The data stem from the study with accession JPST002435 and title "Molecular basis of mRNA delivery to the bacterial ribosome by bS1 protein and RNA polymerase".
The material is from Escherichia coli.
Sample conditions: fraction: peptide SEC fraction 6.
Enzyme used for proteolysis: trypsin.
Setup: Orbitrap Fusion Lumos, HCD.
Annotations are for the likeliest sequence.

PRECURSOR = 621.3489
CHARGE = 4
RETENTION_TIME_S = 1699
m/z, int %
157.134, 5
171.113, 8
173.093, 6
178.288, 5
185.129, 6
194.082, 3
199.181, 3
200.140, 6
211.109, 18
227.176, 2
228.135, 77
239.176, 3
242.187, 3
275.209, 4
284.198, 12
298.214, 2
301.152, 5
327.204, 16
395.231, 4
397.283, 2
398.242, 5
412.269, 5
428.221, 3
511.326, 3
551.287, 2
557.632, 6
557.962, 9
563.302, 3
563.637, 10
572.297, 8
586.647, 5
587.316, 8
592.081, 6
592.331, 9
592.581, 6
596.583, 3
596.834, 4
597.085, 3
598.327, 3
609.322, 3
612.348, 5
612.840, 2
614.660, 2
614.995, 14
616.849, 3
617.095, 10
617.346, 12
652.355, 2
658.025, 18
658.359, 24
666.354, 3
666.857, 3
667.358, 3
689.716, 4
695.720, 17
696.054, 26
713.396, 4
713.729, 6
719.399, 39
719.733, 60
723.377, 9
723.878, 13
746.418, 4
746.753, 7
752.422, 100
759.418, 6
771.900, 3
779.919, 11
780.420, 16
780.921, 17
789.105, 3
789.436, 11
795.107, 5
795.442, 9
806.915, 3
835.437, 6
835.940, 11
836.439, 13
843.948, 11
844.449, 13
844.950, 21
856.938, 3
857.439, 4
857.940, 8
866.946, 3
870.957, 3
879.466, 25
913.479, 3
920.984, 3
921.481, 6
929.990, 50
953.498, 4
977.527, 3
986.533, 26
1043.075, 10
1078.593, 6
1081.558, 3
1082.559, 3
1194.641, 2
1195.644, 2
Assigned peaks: 275.209 (y2 +KK), 412.269 (y3 +H), 612.348 (y5 +AE), 759.418 (y6 +F), 953.498 (y8 +GH), 1081.558 (y9 +Q), 1194.641 (y10 +L), 666.354 (y11²⁺ +H), 723.377 (y12²⁺ +N), 779.919 (y13²⁺ +I), 843.948 (y14²⁺ +Q), 879.466 (y15²⁺ +A), 586.647 (y15³⁺), 929.990 (y16²⁺ +T), 986.533 (y17²⁺ +L), 658.025 (y17³⁺), 1043.075 (y18²⁺ +L), 695.720 (y18³⁺), 1078.593 (y19²⁺ +A), 719.399 (y19³⁺), 752.422 (y20³⁺ +V), 795.107 (y21³⁺ +Q), 596.583 (y21⁴⁺), 228.135 (b2 +VQ), 327.204 (b3 +V), 398.242 (b4 +A), 511.326 (b5 +L), 835.437 (y14-NH3²⁺), 870.957 (y15-NH3²⁺), 920.984 (y16-H2O²⁺), 921.481 (y16-NH3²⁺), 977.527 (y17-H2O²⁺), 211.109 (b2-NH3), 200.140 (a2), 616.849 (precursor-H2O⁴⁺), 617.095 (precursor-NH3⁴⁺), 157.134 (internal AL-CO), 171.113 (internal VA), 173.093 (internal TA), 185.129 (internal AL), 199.181 (internal LL-CO), 227.176 (internal LL), 284.198 (internal VAL), 298.214 (internal ALL), 301.152 (internal TAQ), 397.283 (internal VALL), 596.834 (y21⁴⁺ M+1), 597.085 (y21⁴⁺ M+2), 617.346 (precursor-NH3⁴⁺ M+1), 658.359 (y17³⁺ M+1), 666.857 (y11²⁺ M+1), 667.358 (y11²⁺ M+2), 696.054 (y18³⁺ M+1), 719.733 (y19³⁺ M+1), 723.878 (y12²⁺ M+1), 780.420 (y13²⁺ M+1), 780.921 (y13²⁺ M+2), 795.442 (y21³⁺ M+1), 835.940 (y14-NH3²⁺ M+1), 836.439 (y14-NH3²⁺ M+2), 844.449 (y14²⁺ M+1), 844.950 (y14²⁺ M+2), 1082.559 (y9 M+1), 1195.644 (y10 M+1)
Candidate: VQVALLTAQINHLQGHFAEHKK
Estimated confidence: 0.99
Molecular formula: C112H180N34O30 | Monoisotopic mass: 2481.3605 Da | Precursor error: +2.4 ppm | Intensity explained: 82% | Species: Escherichia coli | Measured neutral mass: 2481.366 Da